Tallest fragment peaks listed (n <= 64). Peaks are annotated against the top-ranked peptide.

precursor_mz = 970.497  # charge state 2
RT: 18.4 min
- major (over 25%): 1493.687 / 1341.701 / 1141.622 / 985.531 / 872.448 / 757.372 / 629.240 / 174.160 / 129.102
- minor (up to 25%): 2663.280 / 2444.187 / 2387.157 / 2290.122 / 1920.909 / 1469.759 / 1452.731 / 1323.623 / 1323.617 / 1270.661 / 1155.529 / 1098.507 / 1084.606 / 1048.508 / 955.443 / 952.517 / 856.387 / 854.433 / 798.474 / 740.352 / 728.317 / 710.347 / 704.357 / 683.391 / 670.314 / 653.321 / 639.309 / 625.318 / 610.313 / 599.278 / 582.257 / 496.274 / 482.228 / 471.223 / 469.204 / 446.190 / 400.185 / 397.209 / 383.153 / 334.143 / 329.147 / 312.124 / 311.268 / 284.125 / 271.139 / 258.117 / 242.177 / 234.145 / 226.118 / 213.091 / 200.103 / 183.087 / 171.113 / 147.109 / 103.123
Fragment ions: 129.102 = y1-H2O; 171.113 = int. AV; 200.103 = b2; 226.118 = int. PAG; 234.145 = y2; 271.139 = int. AAQ; 329.147 = b3; 383.153 = b4-NH3; 400.185 = b4; 469.204 = int. PAGQD; 471.223 = b5; 582.257 = b6-NH3; 599.278 = b6; 670.314 = b7; 704.357 = y7; 854.433 = y9-H2O; 856.387 = b9; 872.448 = y9; 955.443 = b10; 985.531 = y10; 1084.606 = y11; 1141.622 = y12; 1270.661 = y13; 1341.701 = y14; 1452.731 = y15-NH3; 1469.759 = y15
Best hit: AQEAAQAEGVLPAGQDAVSK
Match probability: 0.90
Mods: none; Elemental formula: C81H134N24O31; Calculated monoisotopic mass: 1938.9647 Da; Explained intensity: 49%; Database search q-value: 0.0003; Measured neutral mass: 1938.979 Da; Residues the ladder does not order: A1-Q2, P12-A13, G14-V18, S19-K20

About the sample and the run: Enzyme used for proteolysis: trypsin.